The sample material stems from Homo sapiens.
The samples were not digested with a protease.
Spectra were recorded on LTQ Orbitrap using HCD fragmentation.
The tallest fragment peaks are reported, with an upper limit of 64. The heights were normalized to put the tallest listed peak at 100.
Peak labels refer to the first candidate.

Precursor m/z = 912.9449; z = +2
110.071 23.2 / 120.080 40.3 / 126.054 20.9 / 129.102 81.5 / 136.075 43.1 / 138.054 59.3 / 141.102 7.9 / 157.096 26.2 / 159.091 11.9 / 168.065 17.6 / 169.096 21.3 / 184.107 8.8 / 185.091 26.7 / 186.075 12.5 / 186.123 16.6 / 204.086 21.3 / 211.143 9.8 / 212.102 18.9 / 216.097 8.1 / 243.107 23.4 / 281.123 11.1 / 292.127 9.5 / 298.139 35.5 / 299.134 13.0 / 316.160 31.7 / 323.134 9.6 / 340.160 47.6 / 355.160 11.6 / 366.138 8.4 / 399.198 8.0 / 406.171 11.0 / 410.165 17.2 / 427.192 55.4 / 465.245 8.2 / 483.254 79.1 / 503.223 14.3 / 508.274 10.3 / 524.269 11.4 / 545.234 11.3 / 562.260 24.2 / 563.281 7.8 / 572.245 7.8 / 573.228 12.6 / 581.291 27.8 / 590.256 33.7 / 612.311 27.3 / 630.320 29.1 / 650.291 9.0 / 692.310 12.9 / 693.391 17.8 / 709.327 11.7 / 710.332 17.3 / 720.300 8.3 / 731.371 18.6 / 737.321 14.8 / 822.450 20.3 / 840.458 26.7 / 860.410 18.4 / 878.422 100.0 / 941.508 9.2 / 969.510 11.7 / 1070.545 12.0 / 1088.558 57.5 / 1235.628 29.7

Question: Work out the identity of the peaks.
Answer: {"524.269": "y4", "581.291": "y5", "710.332": "y6", "878.422": "y8", "1088.558": "y10", "1235.628": "y11", "185.091": "b2", "299.134": "b3", "427.192": "b4", "590.256": "b5", "737.321": "b6", "563.281": "y5-18", "860.410": "y8-18", "1070.545": "y10-18", "281.123": "b3-18", "410.165": "b4-17", "572.245": "b5-18", "573.228": "b5-17", "720.300": "b6-17", "157.096": "a2", "399.198": "a4", "562.260": "a5", "709.327": "a6", "141.102": "internal PA-28", "169.096": "internal PA", "184.107": "internal PN-28", "186.123": "internal GK", "211.143": "internal PL", "212.102": "internal PN", "243.107": "internal NQ", "292.127": "internal QY", "298.139": "internal PAE", "340.160": "internal PNQ", "355.160": "internal PAEG", "406.171": "internal NQY", "483.254": "internal PAEGK", "503.223": "internal PNQY", "508.274": "internal PLPAE", "630.320": "internal PAEGKF", "650.291": "internal PNQYF", "120.080": "imm. F", "136.075": "imm. Y"}

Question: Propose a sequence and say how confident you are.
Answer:
1) SPNQYFPLPAEGKFTE (prob. 0.99)

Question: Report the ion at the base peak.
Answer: mz=878.422; ion=y8; description=the last 8 residues (PAEGKFTE), charge 1+

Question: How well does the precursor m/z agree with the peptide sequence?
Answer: The computed m/z is 912.9438; the error is therefore +1.2 ppm.